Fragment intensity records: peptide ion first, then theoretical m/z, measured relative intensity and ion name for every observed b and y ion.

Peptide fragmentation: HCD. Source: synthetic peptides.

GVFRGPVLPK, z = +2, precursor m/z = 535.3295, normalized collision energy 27
pic 147.113 intensité 6 "y1+"
pic 244.166 intensité 90 "y2+"
pic 357.250 intensité 7 "y3+"
pic 413.750 intensité 2 "b8++"
pic 457.285 intensité 2 "y8++"
pic 460.267 intensité 2 "b4+"
pic 462.277 intensité 4 "b9++"
pic 610.392 intensité 2 "y6+"
pic 713.409 intensité 17 "b7+"
pic 826.493 intensité 100 "b8+"
pic 913.562 intensité 1 "y8+"

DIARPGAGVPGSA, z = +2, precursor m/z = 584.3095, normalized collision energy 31
pic 177.087 intensité 9 "y2+"
pic 229.118 intensité 3 "b2+"
pic 234.108 intensité 5 "y3+"
pic 331.161 intensité 93 "y4+"
pic 419.233 intensité 2 "b9++"
pic 456.257 intensité 9 "b4+"
pic 610.331 intensité 1 "b6+"
pic 681.368 intensité 2 "b7+"
pic 712.362 intensité 2 "y9+"
pic 738.389 intensité 11 "b8+"
pic 837.458 intensité 100 "b9+"
pic 868.464 intensité 2 "y10+"
pic 939.501 intensité 4 "y11+"
pic 991.532 intensité 4 "b11+"

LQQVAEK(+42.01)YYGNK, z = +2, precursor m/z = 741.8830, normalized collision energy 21
pic 147.113 intensité 7 "y1+"
pic 242.150 intensité 71 "b2+"
pic 261.156 intensité 5 "y2+"
pic 318.177 intensité 26 "y3+"
pic 370.208 intensité 47 "b3+"
pic 469.277 intensité 32 "b4+"
pic 481.241 intensité 22 "y4+"
pic 540.314 intensité 14 "b5+"
pic 621.312 intensité 40 "y10++"
pic 644.304 intensité 22 "y5+"
pic 669.357 intensité 8 "b6+"
pic 685.341 intensité 21 "y11++"
pic 814.409 intensité 22 "y6+"
pic 839.462 intensité 15 "b7+"
pic 943.452 intensité 37 "y7+"
pic 1002.525 intensité 12 "b8+"
pic 1014.489 intensité 91 "y8+"
pic 1113.557 intensité 54 "y9+"
pic 1165.589 intensité 15 "b9+"
pic 1222.610 intensité 2 "b10+"
pic 1241.616 intensité 100 "y10+"
pic 1336.653 intensité 4 "b11+"

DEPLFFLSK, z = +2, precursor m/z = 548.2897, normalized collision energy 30
pic 147.113 intensité 4 "y1+"
pic 234.145 intensité 8 "y2+"
pic 245.077 intensité 21 "b2+"
pic 342.130 intensité 3 "b3+"
pic 347.229 intensité 5 "y3+"
pic 426.255 intensité 100 "y7++"
pic 494.297 intensité 11 "y4+"
pic 641.366 intensité 41 "y5+"
pic 754.450 intensité 22 "y6+"
pic 851.503 intensité 64 "y7+"

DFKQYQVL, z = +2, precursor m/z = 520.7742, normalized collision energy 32
pic 132.102 intensité 100 "y1+"
pic 231.170 intensité 66 "y2+"
pic 263.103 intensité 21 "b2+"
pic 341.663 intensité 13 "b5++"
pic 391.198 intensité 28 "b3+"
pic 405.693 intensité 17 "b6++"
pic 455.227 intensité 4 "b7++"
pic 519.256 intensité 72 "b4+"
pic 682.320 intensité 75 "b5+"
pic 778.446 intensité 21 "y6+"
pic 810.378 intensité 61 "b6+"
pic 909.446 intensité 15 "b7+"